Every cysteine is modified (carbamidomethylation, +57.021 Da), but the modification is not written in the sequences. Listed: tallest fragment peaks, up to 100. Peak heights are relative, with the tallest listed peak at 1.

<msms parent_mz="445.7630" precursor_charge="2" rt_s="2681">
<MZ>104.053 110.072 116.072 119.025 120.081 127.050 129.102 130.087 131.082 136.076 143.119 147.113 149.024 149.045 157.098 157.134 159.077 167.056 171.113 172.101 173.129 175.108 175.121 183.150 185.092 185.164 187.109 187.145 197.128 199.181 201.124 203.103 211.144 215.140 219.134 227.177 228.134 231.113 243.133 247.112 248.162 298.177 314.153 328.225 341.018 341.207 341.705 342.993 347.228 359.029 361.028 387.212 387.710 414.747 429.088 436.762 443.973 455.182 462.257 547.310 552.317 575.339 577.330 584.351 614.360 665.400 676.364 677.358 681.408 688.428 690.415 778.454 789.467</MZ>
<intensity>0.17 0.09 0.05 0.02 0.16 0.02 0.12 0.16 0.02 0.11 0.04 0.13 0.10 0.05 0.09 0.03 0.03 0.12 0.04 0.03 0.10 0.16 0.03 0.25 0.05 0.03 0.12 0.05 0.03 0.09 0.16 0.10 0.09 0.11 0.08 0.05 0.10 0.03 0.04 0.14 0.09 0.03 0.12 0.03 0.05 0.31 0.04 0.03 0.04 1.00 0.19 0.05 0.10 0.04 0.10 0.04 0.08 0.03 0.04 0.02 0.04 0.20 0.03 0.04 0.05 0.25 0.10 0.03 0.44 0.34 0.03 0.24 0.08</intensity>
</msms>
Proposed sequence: TTLIDVTK
Assignment confidence: 80%
Competing matches: TTLLDVTK 15%
Fragment assignments (top candidate):
m/z 688.428: y6+
m/z 575.339: y5+
m/z 130.087: y1-NH3+
m/z 175.108: a2+
m/z 147.113: y1+
m/z 129.102: y1-H2O+
m/z 203.103: b2+
m/z 248.162: y2+
m/z 789.467: y7+
m/z 185.092: b2-H2O+
m/z 462.257: y4+
m/z 436.762: prec-H2O++
m/z 347.228: y3+
m/z 298.177: b3-H2O+

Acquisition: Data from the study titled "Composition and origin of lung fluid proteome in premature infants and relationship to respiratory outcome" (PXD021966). Source organism: Homo sapiens. The sample: material: tracheal aspirate; clinical group: intubated premature infant with lung injury. Protein digestion was performed with trypsin. Instrument = Q Exactive; fragmentation = HCD.